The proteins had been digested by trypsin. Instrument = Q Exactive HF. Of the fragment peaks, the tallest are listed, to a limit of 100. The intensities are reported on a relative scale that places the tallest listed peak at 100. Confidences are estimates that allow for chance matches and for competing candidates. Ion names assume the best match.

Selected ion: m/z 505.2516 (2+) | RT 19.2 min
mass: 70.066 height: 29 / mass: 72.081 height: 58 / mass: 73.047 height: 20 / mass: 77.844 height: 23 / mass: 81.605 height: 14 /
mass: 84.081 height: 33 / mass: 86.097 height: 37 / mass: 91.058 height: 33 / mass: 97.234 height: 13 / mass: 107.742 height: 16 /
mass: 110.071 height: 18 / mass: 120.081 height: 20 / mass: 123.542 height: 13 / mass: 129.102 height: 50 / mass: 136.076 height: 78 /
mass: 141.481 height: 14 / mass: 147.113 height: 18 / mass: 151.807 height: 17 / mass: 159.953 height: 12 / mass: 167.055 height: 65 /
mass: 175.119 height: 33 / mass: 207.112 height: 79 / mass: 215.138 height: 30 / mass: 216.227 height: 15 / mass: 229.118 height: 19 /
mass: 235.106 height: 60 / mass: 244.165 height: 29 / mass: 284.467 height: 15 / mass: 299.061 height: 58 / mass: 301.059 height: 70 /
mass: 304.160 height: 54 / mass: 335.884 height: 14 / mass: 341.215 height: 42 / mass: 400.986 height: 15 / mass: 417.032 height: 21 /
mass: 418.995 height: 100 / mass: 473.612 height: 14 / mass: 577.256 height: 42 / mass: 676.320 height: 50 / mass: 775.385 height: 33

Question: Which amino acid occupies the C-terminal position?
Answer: Arginine, R.

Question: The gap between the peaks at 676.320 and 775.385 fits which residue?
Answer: The observed gap, 99.065, agrees with the residue mass of valine (V), 99.068.

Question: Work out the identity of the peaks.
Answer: y1 175.119; y2 304.160; y5 577.256; y6 676.320; y7 775.385; b2 235.106; a2 207.112; imm(V) 72.081; imm(Y) 136.076

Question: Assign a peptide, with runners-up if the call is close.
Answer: AYVVSADER (secure, 99%)

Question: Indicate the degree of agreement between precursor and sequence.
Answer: Theoretical m/z 505.2511; mass error +1.0 ppm.